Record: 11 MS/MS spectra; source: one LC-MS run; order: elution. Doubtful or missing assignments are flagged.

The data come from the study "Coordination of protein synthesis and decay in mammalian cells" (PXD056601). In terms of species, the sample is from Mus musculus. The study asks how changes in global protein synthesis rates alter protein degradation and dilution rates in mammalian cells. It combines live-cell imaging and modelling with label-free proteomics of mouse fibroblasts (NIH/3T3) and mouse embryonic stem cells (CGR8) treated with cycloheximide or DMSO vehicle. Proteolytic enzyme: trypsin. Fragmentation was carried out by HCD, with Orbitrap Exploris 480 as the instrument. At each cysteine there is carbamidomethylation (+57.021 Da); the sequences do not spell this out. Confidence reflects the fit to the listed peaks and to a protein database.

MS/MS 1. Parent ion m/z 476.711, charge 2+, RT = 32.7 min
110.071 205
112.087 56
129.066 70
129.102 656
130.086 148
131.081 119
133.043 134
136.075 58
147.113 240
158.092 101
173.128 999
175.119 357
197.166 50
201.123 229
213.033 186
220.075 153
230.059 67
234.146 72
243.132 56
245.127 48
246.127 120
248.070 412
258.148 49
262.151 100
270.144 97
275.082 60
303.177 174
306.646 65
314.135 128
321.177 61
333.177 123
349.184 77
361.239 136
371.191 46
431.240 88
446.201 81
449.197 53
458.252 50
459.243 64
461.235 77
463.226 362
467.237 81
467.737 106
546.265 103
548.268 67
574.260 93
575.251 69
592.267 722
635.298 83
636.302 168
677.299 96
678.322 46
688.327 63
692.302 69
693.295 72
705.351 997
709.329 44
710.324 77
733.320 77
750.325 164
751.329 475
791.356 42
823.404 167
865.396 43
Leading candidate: SCLENSSR, 0.99
Modified residues: only the fixed ones
Identified fragments:
m/z 705.351: y6
m/z 592.267: y5
m/z 248.070: b2
m/z 463.226: y4
m/z 175.119: y1
m/z 220.075: a2
m/z 133.043: immonium C(cam)
m/z 158.092: y1-NH3
m/z 262.151: y2
m/z 574.260: y5-H2O
m/z 446.201: y4-NH3
m/z 349.184: y3
m/z 230.059: b2-H2O
m/z 688.327: y6-NH3
m/z 112.087: immonium R-NH3
m/z 245.127: y2-NH3

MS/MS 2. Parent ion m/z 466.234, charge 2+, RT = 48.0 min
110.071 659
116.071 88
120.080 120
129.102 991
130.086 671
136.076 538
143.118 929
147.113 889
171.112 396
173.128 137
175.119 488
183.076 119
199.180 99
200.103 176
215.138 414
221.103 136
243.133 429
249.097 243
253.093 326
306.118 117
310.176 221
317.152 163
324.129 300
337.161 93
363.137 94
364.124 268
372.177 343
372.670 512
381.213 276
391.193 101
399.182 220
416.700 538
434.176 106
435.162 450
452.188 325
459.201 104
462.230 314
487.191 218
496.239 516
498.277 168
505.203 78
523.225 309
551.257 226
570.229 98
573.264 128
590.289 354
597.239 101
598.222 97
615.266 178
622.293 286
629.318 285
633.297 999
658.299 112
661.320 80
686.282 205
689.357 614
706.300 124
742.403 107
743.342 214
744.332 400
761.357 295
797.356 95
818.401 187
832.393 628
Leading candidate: VAQHDAYK, 0.99
Modified residues: none
Identified fragments:
m/z 633.297: y5
m/z 129.102: y1-H2O
m/z 143.118: a2
m/z 147.113: y1
m/z 130.086: y1-NH3
m/z 110.071: immonium H
m/z 832.393: y7
m/z 136.076: immonium Y
m/z 416.700: y7²⁺
m/z 496.239: y4
m/z 372.670: y6-NH3²⁺
m/z 744.332: y6-NH3
m/z 171.112: b2
m/z 372.177: y6-H2O²⁺
m/z 253.093: int. HD
m/z 452.188: int. AQHD
m/z 324.129: int. HDA
m/z 761.357: y6
m/z 622.293: b6
m/z 381.213: y3
m/z 551.257: b5
m/z 310.176: y2
m/z 487.191: int. HDAY
m/z 743.342: y6-H2O
m/z 200.103: int. AQ
m/z 317.152: y5²⁺
m/z 337.161: int. AQH

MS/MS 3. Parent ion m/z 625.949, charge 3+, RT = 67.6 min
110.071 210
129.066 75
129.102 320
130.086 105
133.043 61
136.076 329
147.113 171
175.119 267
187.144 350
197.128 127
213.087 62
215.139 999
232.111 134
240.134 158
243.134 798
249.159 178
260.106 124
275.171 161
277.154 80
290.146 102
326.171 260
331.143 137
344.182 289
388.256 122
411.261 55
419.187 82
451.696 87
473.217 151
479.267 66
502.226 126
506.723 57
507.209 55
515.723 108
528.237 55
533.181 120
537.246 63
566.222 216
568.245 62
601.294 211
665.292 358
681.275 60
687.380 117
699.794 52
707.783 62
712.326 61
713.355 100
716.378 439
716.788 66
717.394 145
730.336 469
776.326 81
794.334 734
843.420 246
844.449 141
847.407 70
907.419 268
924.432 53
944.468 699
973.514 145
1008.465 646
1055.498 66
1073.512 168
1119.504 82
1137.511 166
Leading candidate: QGTAIGSEEEEAAGESGPR at M+1, 0.45
Identified fragments:
m/z 665.292: y13-H2O²⁺
m/z 175.119: y1
m/z 528.237: y5-NH3

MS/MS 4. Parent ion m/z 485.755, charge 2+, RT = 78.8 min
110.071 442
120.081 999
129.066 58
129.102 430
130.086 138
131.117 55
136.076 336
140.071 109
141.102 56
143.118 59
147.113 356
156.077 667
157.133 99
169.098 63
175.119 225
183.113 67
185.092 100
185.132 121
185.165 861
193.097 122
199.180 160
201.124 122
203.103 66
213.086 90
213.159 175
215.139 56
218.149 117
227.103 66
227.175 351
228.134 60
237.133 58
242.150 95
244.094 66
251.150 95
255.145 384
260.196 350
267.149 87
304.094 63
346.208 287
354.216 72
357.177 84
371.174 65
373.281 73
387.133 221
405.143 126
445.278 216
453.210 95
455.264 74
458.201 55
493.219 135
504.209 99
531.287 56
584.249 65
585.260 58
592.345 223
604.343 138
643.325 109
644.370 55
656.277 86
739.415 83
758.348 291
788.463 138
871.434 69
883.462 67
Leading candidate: VLDGMTVVH, 0.99
Modified residues: none
Identified fragments:
m/z 185.165: a2
m/z 156.077: y1
m/z 110.071: immonium H
m/z 255.145: y2
m/z 758.348: y7
m/z 213.159: b2
m/z 405.143: int. DGMT
m/z 643.325: y6
m/z 455.264: y4
m/z 354.216: y3
m/z 871.434: y8
m/z 304.094: int. DGM
m/z 228.134: y4²⁺
m/z 237.133: y2-H2O

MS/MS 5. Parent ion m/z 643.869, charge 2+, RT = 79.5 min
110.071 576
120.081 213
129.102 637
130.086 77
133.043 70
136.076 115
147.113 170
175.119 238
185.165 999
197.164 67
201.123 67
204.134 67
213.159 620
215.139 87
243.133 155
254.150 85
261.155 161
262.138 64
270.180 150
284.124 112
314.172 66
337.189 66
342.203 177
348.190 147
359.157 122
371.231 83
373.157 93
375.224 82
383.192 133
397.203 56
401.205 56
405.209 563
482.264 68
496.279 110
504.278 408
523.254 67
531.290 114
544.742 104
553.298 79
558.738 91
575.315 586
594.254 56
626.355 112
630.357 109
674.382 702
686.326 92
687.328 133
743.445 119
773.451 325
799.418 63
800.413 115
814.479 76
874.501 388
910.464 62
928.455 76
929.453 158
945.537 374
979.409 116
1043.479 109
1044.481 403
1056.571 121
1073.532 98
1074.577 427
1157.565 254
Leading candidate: VLQ[Deamidated]ATVVAVGSGGK, 0.99
Modified residues: deamidation on Q3
Identified fragments:
m/z 185.165: a2
m/z 674.382: y8
m/z 129.102: y1-H2O
m/z 213.159: b2
m/z 575.315: y7
m/z 405.209: y5
m/z 1074.577: y12
m/z 504.278: y6
m/z 874.501: y10
m/z 945.537: y11
m/z 773.451: y9
m/z 342.203: b3
m/z 147.113: y1
m/z 261.155: y3
m/z 243.133: int. LQ[Deamidated]
m/z 270.180: int. VVA
m/z 348.190: y4
m/z 1056.571: y12-H2O
m/z 496.279: b5-H2O
m/z 215.139: int. LQ[Deamidated]-CO
m/z 371.231: int. ATVV
m/z 130.086: y1-NH3
m/z 204.134: y2
m/z 201.123: int. TV
m/z 314.172: int. LQ[Deamidated]A
m/z 401.205: int. Q[Deamidated]ATV

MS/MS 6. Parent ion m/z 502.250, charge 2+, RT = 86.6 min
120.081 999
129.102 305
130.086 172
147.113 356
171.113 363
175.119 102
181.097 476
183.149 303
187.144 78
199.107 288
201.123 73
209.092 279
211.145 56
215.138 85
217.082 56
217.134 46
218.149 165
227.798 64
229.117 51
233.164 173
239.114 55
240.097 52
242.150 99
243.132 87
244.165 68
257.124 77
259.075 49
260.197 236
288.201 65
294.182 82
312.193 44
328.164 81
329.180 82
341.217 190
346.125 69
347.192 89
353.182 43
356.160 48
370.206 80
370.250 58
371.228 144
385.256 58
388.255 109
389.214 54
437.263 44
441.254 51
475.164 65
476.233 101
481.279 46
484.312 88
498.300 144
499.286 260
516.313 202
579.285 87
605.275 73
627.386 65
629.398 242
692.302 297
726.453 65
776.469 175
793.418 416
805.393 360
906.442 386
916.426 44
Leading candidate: PTLSEEEAK, 0.99
Modified residues: none
Identified fragments:
m/z 181.097: b2-H2O
m/z 906.442: y8
m/z 171.113: a2
m/z 805.393: y7
m/z 147.113: y1
m/z 129.102: y1-H2O
m/z 692.302: y6
m/z 199.107: b2
m/z 130.086: y1-NH3
m/z 218.149: y2
m/z 476.233: y4
m/z 347.192: y3
m/z 329.180: y3-H2O
m/z 294.182: b3-H2O
m/z 201.123: y2-NH3
m/z 605.275: y5
m/z 346.125: int. SEE
m/z 475.164: int. SEEE
m/z 312.193: b3

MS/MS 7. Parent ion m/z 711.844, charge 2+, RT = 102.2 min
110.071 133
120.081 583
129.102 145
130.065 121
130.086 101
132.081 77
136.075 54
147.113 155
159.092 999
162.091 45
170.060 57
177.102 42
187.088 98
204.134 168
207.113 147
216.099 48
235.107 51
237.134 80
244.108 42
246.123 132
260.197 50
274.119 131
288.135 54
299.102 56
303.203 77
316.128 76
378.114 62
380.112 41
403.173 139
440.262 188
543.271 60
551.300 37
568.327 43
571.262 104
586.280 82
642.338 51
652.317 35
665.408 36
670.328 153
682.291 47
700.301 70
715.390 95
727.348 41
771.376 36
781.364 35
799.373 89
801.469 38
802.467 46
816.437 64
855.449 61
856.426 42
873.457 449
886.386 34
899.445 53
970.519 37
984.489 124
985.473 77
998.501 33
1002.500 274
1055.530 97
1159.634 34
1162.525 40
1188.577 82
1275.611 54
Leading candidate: FSWEGTFQHVGK, 0.99
Modified residues: none
Identified fragments:
m/z 159.092: immonium W
m/z 120.081: immonium F
m/z 873.457: y8
m/z 1002.500: y9
m/z 440.262: y4
m/z 204.134: y2
m/z 147.113: y1
m/z 207.113: a2
m/z 129.102: y1-H2O
m/z 403.173: b3-H2O
m/z 110.071: immonium H
m/z 246.123: int. SW-CO
m/z 274.119: int. SW
m/z 984.489: y9-H2O
m/z 130.086: y1-NH3
m/z 715.390: y6
m/z 586.280: y10-NH3²⁺
m/z 1188.577: y10
m/z 237.134: int. HV
m/z 985.473: y9-NH3
m/z 303.203: y3
m/z 316.128: int. WE
m/z 816.437: y7
m/z 855.449: y8-H2O
m/z 288.135: int. WE-CO
m/z 1275.611: y11
m/z 235.107: b2
m/z 856.426: y8-NH3

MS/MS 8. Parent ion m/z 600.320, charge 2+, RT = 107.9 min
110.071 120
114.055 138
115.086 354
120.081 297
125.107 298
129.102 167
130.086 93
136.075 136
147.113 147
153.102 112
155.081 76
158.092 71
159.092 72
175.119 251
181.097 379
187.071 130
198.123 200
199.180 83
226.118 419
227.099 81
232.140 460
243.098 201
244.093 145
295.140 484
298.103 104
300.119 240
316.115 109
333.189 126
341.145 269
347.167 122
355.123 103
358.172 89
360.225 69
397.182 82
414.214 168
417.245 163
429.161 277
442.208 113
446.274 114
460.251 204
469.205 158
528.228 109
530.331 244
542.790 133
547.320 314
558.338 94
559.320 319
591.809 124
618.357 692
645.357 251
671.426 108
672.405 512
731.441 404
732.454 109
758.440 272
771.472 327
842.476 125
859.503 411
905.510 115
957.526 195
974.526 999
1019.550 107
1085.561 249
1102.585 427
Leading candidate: PQDQLATLTGR, 0.99
Modified residues: none
Identified fragments:
m/z 974.526: y9
m/z 618.357: y6
m/z 232.140: y2
m/z 1102.585: y10
m/z 226.118: b2
m/z 859.503: y8
m/z 731.441: y7
m/z 547.320: y5
m/z 341.145: b3
m/z 175.119: y1
m/z 1085.561: y10-NH3
m/z 198.123: a2
m/z 469.205: b4
m/z 244.093: int. QD
m/z 542.790: y10-H2O²⁺
m/z 333.189: y3
m/z 842.476: y8-NH3
m/z 591.809: p-NH3²⁺
m/z 446.274: y4
m/z 158.092: y1-NH3

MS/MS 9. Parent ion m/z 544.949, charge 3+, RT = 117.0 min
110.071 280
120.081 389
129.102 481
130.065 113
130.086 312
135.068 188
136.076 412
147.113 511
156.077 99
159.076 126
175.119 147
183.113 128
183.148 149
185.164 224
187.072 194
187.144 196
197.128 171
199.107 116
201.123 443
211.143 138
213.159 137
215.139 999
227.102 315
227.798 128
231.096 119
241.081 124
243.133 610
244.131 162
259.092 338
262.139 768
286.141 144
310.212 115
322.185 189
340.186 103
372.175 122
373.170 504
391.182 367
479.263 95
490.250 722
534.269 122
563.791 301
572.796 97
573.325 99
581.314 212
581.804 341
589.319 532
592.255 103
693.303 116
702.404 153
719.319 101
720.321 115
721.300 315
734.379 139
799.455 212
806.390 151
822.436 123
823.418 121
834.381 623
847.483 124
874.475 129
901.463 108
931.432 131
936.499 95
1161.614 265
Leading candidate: IEEVPELPLVVEDK, carrying an aluminium ion in place of three protons (+23.958 Da) at an undetermined site, 0.90
Identified fragments:
m/z 215.139: a2
m/z 262.139: y2
m/z 490.250: y4
m/z 834.381: b7
m/z 243.133: b2
m/z 589.319: y5
m/z 147.113: y1
m/z 373.170: y3-H2O
m/z 129.102: y1-H2O
m/z 391.182: y3
m/z 581.804: y10²⁺
m/z 259.092: int. EE
m/z 721.300: b6
m/z 130.086: y1-NH3
m/z 185.164: int. LV-CO
m/z 799.455: y7
m/z 197.128: int. VP
m/z 244.131: y2-H2O
m/z 702.404: y6
m/z 806.390: a7
m/z 183.148: int. LP-CO
m/z 211.143: int. LP
m/z 213.159: int. LV
m/z 931.432: b8
m/z 241.081: int. EE-H2O
m/z 372.175: b3
m/z 231.096: int. EE-CO
m/z 693.303: a6
m/z 310.212: int. PLV
m/z 572.796: y10-H2O²⁺

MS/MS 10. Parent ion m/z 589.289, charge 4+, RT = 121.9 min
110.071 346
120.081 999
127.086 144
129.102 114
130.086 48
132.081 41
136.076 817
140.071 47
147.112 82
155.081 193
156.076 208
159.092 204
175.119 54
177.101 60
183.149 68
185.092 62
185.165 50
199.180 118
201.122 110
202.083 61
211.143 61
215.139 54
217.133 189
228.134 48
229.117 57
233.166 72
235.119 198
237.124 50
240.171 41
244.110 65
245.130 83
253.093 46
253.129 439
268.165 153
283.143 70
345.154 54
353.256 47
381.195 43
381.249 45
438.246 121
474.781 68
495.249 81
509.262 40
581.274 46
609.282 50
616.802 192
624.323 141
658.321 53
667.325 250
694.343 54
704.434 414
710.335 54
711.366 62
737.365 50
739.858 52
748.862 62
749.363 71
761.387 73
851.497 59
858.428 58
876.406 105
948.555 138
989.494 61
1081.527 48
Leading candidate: GPLINSEFYTGWLDHWGKPH, 0.99
Modified residues: none
Identified fragments:
m/z 120.081: immonium F
m/z 136.076: immonium Y
m/z 253.129: y2
m/z 110.071: immonium H
m/z 667.325: y11²⁺
m/z 156.076: y1
m/z 159.092: immonium W
m/z 235.119: y2-H2O
m/z 155.081: b2
m/z 616.802: y10²⁺
m/z 268.165: b3
m/z 127.086: a2
m/z 624.323: y5
m/z 438.246: y4
m/z 201.122: int. LD-CO
m/z 876.406: y7
m/z 495.249: y8²⁺
m/z 761.387: y6
m/z 749.363: y12²⁺ 13C
m/z 183.149: int. PL-CO
m/z 244.110: int. GW
m/z 748.862: y12²⁺
m/z 711.366: b7
m/z 202.083: int. NS
m/z 211.143: int. PL
m/z 989.494: y8
m/z 858.428: b8
m/z 229.117: int. LD
m/z 345.154: int. TGW
m/z 694.343: b7-NH3
m/z 658.321: y11-H2O²⁺
m/z 228.134: int. IN
m/z 353.256: a4
m/z 253.093: int. DH
m/z 381.249: b4
m/z 381.195: y6²⁺
m/z 240.171: a3
m/z 509.262: int. HWGK

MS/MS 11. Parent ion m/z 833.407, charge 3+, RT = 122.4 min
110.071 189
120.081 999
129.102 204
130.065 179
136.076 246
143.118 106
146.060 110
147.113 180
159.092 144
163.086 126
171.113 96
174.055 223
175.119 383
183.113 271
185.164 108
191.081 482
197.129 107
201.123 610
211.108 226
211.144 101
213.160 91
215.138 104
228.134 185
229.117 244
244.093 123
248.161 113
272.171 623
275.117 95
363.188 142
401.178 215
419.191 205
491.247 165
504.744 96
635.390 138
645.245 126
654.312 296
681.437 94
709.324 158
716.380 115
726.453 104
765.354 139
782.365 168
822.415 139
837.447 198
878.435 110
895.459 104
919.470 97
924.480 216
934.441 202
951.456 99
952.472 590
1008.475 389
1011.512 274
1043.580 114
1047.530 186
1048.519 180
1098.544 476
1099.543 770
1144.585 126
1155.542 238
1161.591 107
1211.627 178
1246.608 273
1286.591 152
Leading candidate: HLSAENGLEGFMLSSSSDLALYR at M+1, 0.99
Modified residues: none
Identified fragments:
m/z 120.081: immonium F
m/z 1099.543: y10 13C
m/z 1098.544: y10
m/z 1008.475: b10
m/z 175.119: y1
m/z 1011.512: y9
m/z 136.076: immonium Y
m/z 1155.542: b11
m/z 924.480: y8
m/z 837.447: y7
m/z 110.071: immonium H
m/z 1211.627: y11
m/z 709.324: b7
m/z 1286.591: b12
m/z 822.415: b8
m/z 635.390: y5
m/z 951.456: b9
m/z 504.744: b10²⁺